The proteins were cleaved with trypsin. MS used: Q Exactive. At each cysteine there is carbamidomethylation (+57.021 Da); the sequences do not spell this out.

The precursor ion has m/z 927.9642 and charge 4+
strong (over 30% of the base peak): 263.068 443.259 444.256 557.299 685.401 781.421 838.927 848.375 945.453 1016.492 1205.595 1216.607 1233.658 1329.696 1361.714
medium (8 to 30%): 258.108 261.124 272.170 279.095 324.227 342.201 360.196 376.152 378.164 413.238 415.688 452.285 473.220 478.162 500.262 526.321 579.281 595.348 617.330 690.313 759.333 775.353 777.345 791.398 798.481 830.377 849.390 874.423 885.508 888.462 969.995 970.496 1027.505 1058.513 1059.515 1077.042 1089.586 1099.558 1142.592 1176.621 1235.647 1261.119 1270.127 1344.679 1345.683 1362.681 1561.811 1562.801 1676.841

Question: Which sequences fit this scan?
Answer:
1) VIM[Oxidation]DSQSAPLLQGAEVDYVDSLQGSGFSIKNPQAK [firm, 99%]

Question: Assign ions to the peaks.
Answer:
int GAE	258.11
int IM[Oxidation]	261.12
int M[Oxidation]D	263.07
int DY	279.10
int PLL	324.23
b3	360.20
int IM[Oxidation]D	376.15
int VDY	378.16
y4	443.26
int PLLQ	452.29
int M[Oxidation]DSQ	478.16
y5	557.30
y12(2+)	617.33
y6	685.40
b6	690.31
b7-18	759.33
b7	777.35
y15(2+)	781.42
y7	798.48
b8-18	830.38
y16(2+)	838.93
b8	848.38
y8	885.51
y17(2+)	888.46
y18(2+)	970.00
y18(2+) isotope	970.50
y19(2+)	1027.51
b10	1058.51
b10 isotope	1059.52
y20(2+)	1077.04
y10	1089.59
y11	1176.62
y23(2+)	1205.60
y12	1233.66
y24-17(2+)	1261.12
y13-17	1344.68
y13-17 isotope	1345.68
y13	1361.71
y15	1561.81
y16	1676.84